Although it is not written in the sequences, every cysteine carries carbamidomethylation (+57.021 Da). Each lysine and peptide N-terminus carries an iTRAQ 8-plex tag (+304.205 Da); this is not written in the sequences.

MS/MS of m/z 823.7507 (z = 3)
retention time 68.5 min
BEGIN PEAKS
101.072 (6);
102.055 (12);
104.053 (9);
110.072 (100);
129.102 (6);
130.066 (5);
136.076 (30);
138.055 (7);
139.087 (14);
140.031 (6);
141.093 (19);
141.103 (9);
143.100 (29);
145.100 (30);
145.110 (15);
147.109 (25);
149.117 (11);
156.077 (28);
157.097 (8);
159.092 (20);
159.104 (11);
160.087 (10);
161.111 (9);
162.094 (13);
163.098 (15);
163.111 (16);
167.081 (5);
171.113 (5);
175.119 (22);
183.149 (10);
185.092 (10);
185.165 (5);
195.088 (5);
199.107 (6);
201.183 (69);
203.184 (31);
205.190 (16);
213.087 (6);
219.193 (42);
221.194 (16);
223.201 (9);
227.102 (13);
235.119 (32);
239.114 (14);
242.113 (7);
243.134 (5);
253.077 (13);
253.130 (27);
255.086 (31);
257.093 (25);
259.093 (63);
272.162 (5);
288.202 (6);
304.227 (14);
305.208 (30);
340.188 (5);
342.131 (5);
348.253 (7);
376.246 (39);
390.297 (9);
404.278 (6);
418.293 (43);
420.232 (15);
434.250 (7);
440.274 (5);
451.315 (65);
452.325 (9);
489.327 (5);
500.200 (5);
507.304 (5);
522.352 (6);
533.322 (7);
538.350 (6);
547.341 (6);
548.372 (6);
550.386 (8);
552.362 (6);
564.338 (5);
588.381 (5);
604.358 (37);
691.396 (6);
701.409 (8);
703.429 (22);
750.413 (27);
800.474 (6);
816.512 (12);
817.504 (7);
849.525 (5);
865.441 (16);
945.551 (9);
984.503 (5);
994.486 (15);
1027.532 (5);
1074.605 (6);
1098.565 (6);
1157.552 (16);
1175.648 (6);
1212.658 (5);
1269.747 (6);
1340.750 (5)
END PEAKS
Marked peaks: 175.119 [y1 +R], 288.202 [y2 +I], 750.413 [y6], 865.441 [y7 +N[Deamidated]], 994.486 [y8 +E], 1157.552 [y9 +Y], 418.293 [b1 +L], 489.327 [b2 +A], 604.358 [b3 +D], 703.429 [b4 +V], 816.512 [b5 +L], 945.551 [b6 +E], 1074.605 [b7 +E], 1175.648 [b8 +T], 390.297 [a1], 102.055 [E immonium], 110.072 [H immonium], 136.076 [Y immonium]
Leading candidate: LADVLEETHYEN[Deamidated]GEYIIR
Probability: 0.99
Also possible: none in contention
Molecular formula: C103[13C]7H169N26[15N]O37
Theoretical neutral mass: 2468.2378 Da
Error: -3.0 ppm
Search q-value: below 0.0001
From protein: cGMP-dependent protein kinase 1 (PRKG1, Q13976)
Species: Homo sapiens
Residues whose order the peaks leave open: G13-I16

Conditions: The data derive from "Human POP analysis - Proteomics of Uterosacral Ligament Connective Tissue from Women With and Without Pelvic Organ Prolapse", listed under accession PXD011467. The sample was obtained from Homo sapiens. Digestion enzyme: trypsin. Mass spectrometer used: Q Exactive.